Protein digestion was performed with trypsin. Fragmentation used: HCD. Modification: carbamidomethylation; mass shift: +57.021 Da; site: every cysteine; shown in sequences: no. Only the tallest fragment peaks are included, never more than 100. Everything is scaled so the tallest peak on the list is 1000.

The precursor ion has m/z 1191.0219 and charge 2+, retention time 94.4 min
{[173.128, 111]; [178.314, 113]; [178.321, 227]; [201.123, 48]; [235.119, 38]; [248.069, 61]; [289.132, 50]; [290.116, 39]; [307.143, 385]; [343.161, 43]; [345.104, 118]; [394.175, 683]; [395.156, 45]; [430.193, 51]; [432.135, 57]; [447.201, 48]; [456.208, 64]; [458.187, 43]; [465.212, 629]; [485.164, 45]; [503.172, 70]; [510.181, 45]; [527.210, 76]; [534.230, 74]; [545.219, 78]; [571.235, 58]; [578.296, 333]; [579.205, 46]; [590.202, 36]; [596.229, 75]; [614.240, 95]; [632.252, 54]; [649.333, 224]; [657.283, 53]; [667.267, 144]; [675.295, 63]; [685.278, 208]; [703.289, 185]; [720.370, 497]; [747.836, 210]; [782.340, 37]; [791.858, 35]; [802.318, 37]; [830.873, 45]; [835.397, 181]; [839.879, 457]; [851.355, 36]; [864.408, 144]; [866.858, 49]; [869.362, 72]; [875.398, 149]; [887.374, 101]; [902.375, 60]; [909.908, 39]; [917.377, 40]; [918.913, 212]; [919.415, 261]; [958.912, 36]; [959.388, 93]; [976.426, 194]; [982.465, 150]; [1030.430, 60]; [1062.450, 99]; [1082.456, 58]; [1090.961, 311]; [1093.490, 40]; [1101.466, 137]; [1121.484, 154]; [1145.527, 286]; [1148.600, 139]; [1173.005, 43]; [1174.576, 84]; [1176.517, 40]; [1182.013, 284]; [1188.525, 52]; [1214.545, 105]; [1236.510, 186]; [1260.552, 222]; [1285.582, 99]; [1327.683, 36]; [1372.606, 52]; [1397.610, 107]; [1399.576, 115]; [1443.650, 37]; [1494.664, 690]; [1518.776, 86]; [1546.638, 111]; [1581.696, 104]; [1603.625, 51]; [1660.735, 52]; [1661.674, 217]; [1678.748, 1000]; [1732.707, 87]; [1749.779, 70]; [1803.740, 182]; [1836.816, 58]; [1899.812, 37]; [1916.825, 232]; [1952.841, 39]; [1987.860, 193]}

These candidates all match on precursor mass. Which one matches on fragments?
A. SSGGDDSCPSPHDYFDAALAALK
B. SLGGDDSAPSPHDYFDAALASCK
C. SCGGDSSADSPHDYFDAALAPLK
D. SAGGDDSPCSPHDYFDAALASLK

B
Matched b and y ions: 1 for A, 41 for B, 1 for C and 2 for D.

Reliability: near certain
Matched peaks: 173.13 (a2) | 201.12 (b2) | 235.12 (int(PH)) | 248.07 (int(SC)) | 289.13 (y2-H2O) | 290.12 (y2-NH3) | 307.14 (y2) | 343.16 (int(LGGD)) | 345.10 (int(GGDD)) | 394.18 (y3) | 430.19 (b5) | 447.20 (y4-H2O) | 465.21 (y4) | 527.21 (b6-H2O) | 534.23 (int(PSPHD)) | 545.22 (b6) | 578.30 (y5) | 614.24 (b7-H2O) | 632.25 (b7) | 649.33 (y6) | 675.30 (a8) | 685.28 (b8-H2O) | 703.29 (b8) | 720.37 (y7) | 747.84 (y13²⁺) | 830.87 (y15-H2O²⁺) | 835.40 (y8) | 839.88 (y15²⁺) | 866.86 (b17²⁺) | 869.36 (b10-H2O) | 875.40 (y16²⁺) | 887.37 (b10) | 902.38 (b18²⁺) | 909.91 (y17-H2O²⁺) | 918.91 (y17²⁺) | 919.42 (y17²⁺ M+1) | 958.91 (b19²⁺) | 976.43 (y18²⁺) | 982.47 (y9) | 1062.45 (y20²⁺) | 1082.46 (y21-NH3²⁺) | 1090.96 (y21²⁺) | 1093.49 (a12) | 1121.48 (b12) | 1145.53 (y10) | 1182.01 (parent-H2O²⁺) | 1236.51 (b13) | 1260.55 (y11) | 1397.61 (y12) | 1399.58 (b14) | 1494.66 (y13) | 1546.64 (b15) | 1581.70 (y14) | 1660.74 (y15-H2O) | 1661.67 (b16) | 1678.75 (y15) | 1732.71 (b17) | 1749.78 (y16) | 1803.74 (b18) | 1836.82 (y17) | 1916.83 (b19) | 1987.86 (b20)